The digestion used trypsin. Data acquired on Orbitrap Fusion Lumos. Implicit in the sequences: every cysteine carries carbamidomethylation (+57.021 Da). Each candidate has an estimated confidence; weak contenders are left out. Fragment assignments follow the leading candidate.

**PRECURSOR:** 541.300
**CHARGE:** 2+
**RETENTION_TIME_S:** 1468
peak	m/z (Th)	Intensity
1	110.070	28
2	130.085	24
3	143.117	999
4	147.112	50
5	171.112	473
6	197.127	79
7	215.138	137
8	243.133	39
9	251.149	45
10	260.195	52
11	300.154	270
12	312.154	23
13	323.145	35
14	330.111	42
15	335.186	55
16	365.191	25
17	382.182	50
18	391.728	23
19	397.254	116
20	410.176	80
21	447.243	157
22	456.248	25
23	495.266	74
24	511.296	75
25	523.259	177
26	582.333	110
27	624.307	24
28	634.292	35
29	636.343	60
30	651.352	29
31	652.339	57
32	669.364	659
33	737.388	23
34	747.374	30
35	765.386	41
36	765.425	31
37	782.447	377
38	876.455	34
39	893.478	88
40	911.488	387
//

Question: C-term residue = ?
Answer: Lysine, i.e. K.

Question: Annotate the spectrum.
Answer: 110.070 = immonium H | 130.085 = y1-NH3 | 143.117 = a2 | 147.112 = y1 | 171.112 = b2 | 215.138 = internal IE-CO | 243.133 = internal IE | 251.149 = internal HL | 260.195 = y2 | 300.154 = b3 | 323.145 = internal ANH | 335.186 = y6^2+ | 365.191 = internal NHL | 391.728 = y7^2+ | 397.254 = y3 | 410.176 = internal SANH | 447.243 = y8-H2O^2+ | 456.248 = y8^2+ | 511.296 = y4 | 582.333 = y5 | 651.352 = y6-H2O | 652.339 = y6-NH3 | 669.364 = y6 | 765.425 = y7-NH3 | 782.447 = y7 | 893.478 = y8-H2O | 911.488 = y8

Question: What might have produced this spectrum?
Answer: GIEISANHLK (prob. 99%)

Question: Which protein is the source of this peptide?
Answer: Thioesterase superfamily protein (Fjoh_4719, A5FAP6), residues 83 to 92.

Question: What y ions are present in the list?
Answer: y1, y2, y3, y4, y5, y6, y7 and y8.